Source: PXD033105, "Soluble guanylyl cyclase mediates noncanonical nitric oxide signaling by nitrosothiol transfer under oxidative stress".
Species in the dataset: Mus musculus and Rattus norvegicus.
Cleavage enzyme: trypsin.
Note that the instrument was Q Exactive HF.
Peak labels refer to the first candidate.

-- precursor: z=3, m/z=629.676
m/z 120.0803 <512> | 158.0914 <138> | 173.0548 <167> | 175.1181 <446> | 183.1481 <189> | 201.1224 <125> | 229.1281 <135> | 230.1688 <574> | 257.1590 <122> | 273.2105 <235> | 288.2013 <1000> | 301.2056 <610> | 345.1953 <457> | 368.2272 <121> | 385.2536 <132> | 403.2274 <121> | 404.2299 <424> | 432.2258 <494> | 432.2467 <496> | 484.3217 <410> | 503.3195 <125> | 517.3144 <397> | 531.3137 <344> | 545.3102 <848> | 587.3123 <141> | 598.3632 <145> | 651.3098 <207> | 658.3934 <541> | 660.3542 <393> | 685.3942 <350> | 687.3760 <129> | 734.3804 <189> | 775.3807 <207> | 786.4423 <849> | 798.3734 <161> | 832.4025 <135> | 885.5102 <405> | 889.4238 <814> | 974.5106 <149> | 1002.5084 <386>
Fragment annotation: {"internal N(+0.98)G": 173.0548, "internal VT": 201.1224, "whole tag": 230.1688, "y2-NH3": 257.1590, "a1": 273.2105, "b1": 301.2056, "b2": 432.2467, "y4": 484.3217, "a3": 503.3195, "b3": 531.3137, "y5": 598.3632, "b4": 660.3542, "y6": 685.3942, "b5": 775.3807, "y7": 786.4423, "b6": 832.4025, "y8": 885.5102, "b7": 889.4238, "a8": 974.5106, "b8": 1002.5084}
Shortlist:
  (+229.16)-AMVEN(+0.98)GGLVTSNPLRV (prob. 99%)
Modified residues: a TMT 6/10/11-plex tag on the N-terminus and deamidation on N5 | Chemical formula: C78[13C]4H140N21[15N]O26S | Share of listed intensity explained: 51% | Cleavages seen: 12 of 15 | Protein: Very long-chain specific acyl-CoA dehydrogenase, mitochondrial (Acadvl, P45953) | Residues: 640-655 | Protein's organism: Rattus norvegicus | Precursor neutral mass: 1886.006 Da | Order not fixed by the main ion series: P13-V16